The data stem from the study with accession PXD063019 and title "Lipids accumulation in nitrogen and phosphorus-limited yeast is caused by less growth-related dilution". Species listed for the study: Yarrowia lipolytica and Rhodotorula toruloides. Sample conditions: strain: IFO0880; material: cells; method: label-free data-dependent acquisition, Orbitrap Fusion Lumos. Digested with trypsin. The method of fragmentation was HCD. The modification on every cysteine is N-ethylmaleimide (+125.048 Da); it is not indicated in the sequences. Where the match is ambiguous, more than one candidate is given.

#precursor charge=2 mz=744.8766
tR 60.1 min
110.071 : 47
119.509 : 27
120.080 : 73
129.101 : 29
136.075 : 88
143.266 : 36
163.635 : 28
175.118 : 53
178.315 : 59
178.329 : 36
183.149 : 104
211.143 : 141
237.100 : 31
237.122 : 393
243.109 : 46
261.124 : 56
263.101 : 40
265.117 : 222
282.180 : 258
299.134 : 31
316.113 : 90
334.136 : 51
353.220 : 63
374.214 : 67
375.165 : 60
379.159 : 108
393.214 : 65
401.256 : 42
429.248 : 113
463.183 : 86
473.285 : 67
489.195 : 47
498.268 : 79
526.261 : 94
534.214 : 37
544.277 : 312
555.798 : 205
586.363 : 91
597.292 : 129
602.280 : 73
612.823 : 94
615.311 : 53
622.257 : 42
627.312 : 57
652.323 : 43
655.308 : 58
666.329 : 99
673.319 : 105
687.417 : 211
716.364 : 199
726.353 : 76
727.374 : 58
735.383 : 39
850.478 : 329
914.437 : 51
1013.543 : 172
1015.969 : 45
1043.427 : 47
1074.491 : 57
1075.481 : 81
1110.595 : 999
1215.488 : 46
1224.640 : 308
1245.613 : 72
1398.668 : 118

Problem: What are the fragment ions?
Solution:
* 175.12 = y1 +R
* 374.21 = y3 +AQ
* 473.29 = y4 +V
* 586.36 = y5 +L
* 687.42 = y6 +T
* 850.48 = y7 +Y
* 1013.54 = y8 +Y
* 1110.60 = y9 +P
* 555.80 = y9^2
* 1224.64 = y10 +N
* 612.82 = y10^2
* 265.12 = b2 +TY
* 379.16 = b3 +N
* 498.27 = y8-H2O^2
* 622.26 = b5-NH3
* 237.12 = a2
* 261.12 = internal PY
* 375.17 = internal YNP
* 136.08 = imm Y

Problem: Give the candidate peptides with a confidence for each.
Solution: TYNPYYTLVAQR, firm, 99%

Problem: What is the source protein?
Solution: RHTO0S04e07800g1_1 (RHTO0S_04e07800g, A0A061AY70, Rhodotorula toruloides), residues 762 to 773 (other genes whose proteins hold it: 2).